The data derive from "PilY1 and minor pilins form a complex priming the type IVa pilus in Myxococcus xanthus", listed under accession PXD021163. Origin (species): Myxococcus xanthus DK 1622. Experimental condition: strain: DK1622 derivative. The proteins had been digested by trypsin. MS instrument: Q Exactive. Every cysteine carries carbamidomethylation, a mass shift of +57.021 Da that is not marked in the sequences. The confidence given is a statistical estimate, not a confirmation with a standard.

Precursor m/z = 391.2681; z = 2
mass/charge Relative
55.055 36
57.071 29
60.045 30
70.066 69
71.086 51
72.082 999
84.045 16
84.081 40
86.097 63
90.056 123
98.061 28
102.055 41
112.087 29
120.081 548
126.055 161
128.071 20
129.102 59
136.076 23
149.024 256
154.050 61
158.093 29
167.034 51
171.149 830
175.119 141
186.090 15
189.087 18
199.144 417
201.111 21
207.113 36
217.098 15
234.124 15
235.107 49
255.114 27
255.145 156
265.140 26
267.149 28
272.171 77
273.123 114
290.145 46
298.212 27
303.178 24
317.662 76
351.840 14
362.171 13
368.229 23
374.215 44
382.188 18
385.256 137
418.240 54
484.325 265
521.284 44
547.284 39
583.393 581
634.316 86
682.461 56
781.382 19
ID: VVVVLPR
ID confidence: almost certain
Other possibilities: none
Elemental formula: C37H68N10O8
Precursor error: -0.7 ppm
Share of listed intensity explained: 62%
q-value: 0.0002
From protein: Right handed beta helix domain-containing protein (MXAN_1632, Q1DBT9)
Order taken from the database: none
Peak identities: P immonium 70.066; V immonium 72.082; L/I immonium 86.097; R-NH3 immonium 112.087; y1-NH3 158.093; a2 171.149; y1 175.119; b2 199.144; y2-NH3 255.145; y2 272.171; b3 298.212; y3-NH3 368.229; y3 385.256; y4 484.325; y5 583.393; y6 682.461